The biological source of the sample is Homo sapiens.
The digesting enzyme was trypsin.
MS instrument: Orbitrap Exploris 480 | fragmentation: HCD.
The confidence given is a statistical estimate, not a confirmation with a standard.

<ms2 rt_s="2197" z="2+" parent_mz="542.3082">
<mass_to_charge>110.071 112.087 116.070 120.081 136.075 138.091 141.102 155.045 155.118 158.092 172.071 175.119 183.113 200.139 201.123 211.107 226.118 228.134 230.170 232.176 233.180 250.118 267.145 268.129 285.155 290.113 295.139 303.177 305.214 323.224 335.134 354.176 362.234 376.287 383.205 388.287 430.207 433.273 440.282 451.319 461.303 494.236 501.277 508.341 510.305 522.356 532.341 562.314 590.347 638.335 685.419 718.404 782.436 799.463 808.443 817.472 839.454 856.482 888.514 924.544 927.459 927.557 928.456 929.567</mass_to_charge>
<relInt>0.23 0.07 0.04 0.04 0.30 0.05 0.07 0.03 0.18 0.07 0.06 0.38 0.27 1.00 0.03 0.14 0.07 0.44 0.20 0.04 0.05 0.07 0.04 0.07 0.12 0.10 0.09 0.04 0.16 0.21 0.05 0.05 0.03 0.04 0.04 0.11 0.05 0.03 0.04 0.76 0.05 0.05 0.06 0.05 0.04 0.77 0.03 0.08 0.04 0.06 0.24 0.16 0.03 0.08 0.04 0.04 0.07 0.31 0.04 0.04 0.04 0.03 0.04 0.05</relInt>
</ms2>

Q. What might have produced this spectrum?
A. NLGNYAK(+304.21)
Match confidence: 0.98

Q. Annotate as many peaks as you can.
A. y1 451.319; y2 522.356; y3 685.419; y4 799.463; y5 856.482; b2 228.134; b3 285.155; y4-NH3 782.436; y5-NH3 839.454; b2-NH3 211.107; b3-H2O 267.145; b3-NH3 268.129; a2 200.139; GN internal 172.071; GNY internal 335.134; Imm-Y 136.075; tag ion 305.214

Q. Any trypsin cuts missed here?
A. No missed cleavages.